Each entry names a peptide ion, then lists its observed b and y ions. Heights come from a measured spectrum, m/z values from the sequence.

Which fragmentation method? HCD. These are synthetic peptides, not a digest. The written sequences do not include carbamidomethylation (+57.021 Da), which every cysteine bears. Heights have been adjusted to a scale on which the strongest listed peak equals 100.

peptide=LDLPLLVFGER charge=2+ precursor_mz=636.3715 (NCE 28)
[175.119, 6] <y1>
[229.118, 28] <b2>
[342.202, 17] <b3>
[361.183, 10] <y3>
[439.255, 6] <b4>
[465.774, 92] <y8(2+)>
[508.251, 28] <y4>
[522.316, 42] <y9(2+)>
[552.339, 7] <b5>
[607.320, 32] <y5>
[665.423, 4] <b6>
[720.404, 27] <y6>
[833.488, 17] <y7>
[930.541, 100] <y8>
[1043.625, 8] <y9>
[1158.652, 5] <y10>

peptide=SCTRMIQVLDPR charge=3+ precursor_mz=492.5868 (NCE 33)
[175.119, 10] <y1>
[248.070, 3] <b2>
[250.645, 1] <y4(2+)>
[253.113, 2] <b4(2+)>
[272.172, 100] <y2>
[300.179, 1] <y5(2+)>
[318.633, 2] <b5(2+)>
[375.175, 1] <b6(2+)>
[387.199, 1] <y3>
[439.205, 3] <b7(2+)>
[488.739, 1] <b8(2+)>
[500.283, 4] <y4>
[505.219, 6] <b4>
[564.321, 1] <y9(2+)>
[599.351, 6] <y5>
[636.259, 8] <b5>
[694.860, 1] <y11(2+)>
[727.410, 3] <y6>
[749.343, 9] <b6>
[877.402, 11] <b7>
[976.470, 3] <b8>

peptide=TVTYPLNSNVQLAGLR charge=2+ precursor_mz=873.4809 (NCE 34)
[175.119, 28] <y1>
[201.123, 59] <b2>
[288.203, 8] <y2>
[302.171, 39] <b3>
[345.224, 13] <y3>
[416.262, 20] <y4>
[529.346, 9] <y5>
[641.367, 21] <y12(2+)>
[657.404, 16] <y6>
[756.473, 8] <y7>
[870.516, 13] <y8>
[957.548, 20] <y9>
[1071.591, 31] <y10>
[1184.675, 11] <y11>
[1281.727, 100] <y12>
[1444.791, 6] <y13>
[1545.838, 11] <y14>

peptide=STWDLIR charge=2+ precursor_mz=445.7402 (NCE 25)
[175.119, 7] <y1>
[189.087, 31] <b2>
[288.203, 6] <y2>
[351.700, 16] <y5(2+)>
[375.166, 1] <b3>
[401.287, 17] <y3>
[402.224, 6] <y6(2+)>
[490.193, 2] <b4>
[516.314, 48] <y4>
[603.277, 1] <b5>
[702.393, 100] <y5>
[803.441, 2] <y6>

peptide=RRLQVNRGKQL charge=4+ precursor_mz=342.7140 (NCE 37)
[132.102, 33] <y1>
[157.108, 21] <b2(2+)>
[277.680, 34] <b4(2+)>
[308.526, 41] <b7(3+)>
[327.214, 29] <b5(2+)>
[327.534, 25] <b8(3+)>
[370.232, 100] <b9(3+)>
[384.235, 38] <b6(2+)>
[426.294, 33] <b3>
[490.797, 45] <b8(2+)>
[554.844, 12] <b9(2+)>
[767.464, 6] <b6>

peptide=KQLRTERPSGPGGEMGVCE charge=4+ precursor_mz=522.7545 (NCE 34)
[148.060, 39] <y1>
[308.091, 46] <y2>
[407.159, 1] <y3>
[455.585, 2] <b13(3+)>
[498.599, 19] <b14(3+)>
[542.279, 4] <b15(3+)>
[561.286, 6] <b16(3+)>
[577.325, 2] <b10(2+)>
[594.309, 1] <b17(3+)>
[654.363, 3] <b12(2+)>
[682.873, 9] <b13(2+)>
[747.395, 70] <b14(2+)>
[756.436, 1] <b6>
[812.915, 6] <b15(2+)>
[841.426, 100] <b16(2+)>
[890.960, 6] <b17(2+)>

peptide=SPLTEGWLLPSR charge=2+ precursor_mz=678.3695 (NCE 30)
[175.119, 6] <y1>
[185.092, 36] <b2>
[262.151, 3] <y2>
[298.176, 29] <b3>
[359.204, 100] <y3>
[399.224, 24] <b4>
[472.288, 45] <y4>
[528.266, 16] <b5>
[585.288, 8] <b6>
[585.372, 42] <y5>
[634.854, 28] <y11(2+)>
[828.473, 85] <y7>
[884.451, 12] <b8>
[957.515, 56] <y8>
[997.535, 12] <b9>
[1058.563, 75] <y9>
[1171.647, 27] <y10>